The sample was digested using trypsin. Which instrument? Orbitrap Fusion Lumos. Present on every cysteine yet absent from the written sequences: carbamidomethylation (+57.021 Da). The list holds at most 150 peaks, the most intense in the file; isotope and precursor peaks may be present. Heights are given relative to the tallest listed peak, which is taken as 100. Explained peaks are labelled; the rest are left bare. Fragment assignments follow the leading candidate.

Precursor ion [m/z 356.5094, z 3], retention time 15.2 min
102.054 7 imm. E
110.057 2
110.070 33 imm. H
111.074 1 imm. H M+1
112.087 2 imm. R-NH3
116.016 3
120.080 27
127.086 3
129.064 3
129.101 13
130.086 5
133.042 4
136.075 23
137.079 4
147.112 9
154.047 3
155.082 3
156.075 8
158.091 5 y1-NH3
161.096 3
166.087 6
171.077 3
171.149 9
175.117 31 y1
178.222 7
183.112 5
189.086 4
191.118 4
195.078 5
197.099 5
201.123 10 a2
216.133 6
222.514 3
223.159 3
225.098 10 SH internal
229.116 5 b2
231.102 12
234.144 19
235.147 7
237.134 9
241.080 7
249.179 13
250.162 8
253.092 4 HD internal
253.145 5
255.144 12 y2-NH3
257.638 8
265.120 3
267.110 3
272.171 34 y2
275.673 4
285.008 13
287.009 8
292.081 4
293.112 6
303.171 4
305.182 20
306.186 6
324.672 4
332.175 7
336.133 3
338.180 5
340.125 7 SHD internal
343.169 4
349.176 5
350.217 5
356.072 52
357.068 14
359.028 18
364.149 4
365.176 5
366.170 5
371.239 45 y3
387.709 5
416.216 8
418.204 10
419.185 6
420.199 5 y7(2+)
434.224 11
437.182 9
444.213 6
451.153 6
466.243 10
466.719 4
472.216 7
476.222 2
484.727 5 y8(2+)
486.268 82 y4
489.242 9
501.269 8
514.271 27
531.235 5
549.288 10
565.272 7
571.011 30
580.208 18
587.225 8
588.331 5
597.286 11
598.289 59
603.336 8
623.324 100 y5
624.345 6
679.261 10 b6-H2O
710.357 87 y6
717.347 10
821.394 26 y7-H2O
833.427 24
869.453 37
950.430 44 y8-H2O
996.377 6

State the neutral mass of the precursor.
In daltons, 1066.506, from (m/z − 1.00728) × 3.

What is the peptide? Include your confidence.
VEESHDVPR [0.99]

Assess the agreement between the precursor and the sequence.
The calculated m/z equals 356.5087; accordingly, the error equals +1.9 ppm.

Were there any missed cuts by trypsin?
None.

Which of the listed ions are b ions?
b2.